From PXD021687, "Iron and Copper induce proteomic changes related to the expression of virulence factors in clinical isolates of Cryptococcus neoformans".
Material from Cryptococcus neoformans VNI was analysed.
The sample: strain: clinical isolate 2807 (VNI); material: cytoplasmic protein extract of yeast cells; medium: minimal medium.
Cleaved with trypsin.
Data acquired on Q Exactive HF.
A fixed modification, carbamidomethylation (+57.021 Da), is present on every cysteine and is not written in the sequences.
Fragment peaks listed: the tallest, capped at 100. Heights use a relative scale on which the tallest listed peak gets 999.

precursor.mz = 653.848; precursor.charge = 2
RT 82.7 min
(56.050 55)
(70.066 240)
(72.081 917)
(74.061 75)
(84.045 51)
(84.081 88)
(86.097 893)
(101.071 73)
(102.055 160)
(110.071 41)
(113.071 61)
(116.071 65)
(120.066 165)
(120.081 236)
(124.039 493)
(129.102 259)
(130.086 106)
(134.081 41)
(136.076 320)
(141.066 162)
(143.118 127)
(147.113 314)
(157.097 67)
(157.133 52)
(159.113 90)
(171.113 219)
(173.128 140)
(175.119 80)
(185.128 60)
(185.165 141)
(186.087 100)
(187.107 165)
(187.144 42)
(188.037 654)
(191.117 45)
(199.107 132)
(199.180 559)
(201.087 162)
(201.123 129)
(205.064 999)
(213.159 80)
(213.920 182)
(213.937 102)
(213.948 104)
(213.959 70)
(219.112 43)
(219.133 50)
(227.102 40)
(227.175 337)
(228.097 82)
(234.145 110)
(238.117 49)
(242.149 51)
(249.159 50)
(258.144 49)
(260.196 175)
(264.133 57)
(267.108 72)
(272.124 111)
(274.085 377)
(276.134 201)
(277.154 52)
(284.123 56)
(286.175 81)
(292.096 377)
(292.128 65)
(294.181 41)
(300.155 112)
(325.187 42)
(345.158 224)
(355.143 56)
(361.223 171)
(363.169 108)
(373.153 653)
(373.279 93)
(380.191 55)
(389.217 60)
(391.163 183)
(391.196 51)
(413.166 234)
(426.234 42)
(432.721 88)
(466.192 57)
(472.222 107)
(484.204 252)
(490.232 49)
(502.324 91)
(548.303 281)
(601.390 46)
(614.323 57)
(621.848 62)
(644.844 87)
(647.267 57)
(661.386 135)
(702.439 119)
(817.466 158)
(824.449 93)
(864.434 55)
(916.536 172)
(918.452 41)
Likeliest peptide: GM(ox)SVVDTVEILK (prob. 99%)
Mods: oxidation on M2
Organism: Cryptococcus neoformans
Measured neutral mass: 1305.681 Da
Residues whose order the peaks leave open: G1-M2
Matched peaks: 205.064: b2, 72.081: V immonium, 86.097: L/I immonium, 373.153: b4-H2O, 292.096: b3, 274.085: b3-H2O, 147.113: y1, 129.102: y1-H2O, 391.163: b4, 260.196: y2, 916.536: y8, 141.066: b2-CH4SO, 102.055: E immonium, 817.466: y7, 702.439: y6, 363.169: a4, 472.222: b5-H2O, 130.086: y1-NH3, 373.279: y3, 502.324: y4, 84.081: K-NH3 immonium, 644.844: prec-H2O++, 228.097: b3-CH4SO, 286.175: internal SVV, 74.061: T immonium, 621.848: prec-CH4SO++, 84.045: E-H2O immonium, 490.232: b5, 601.390: y5, 426.234: b5-CH4SO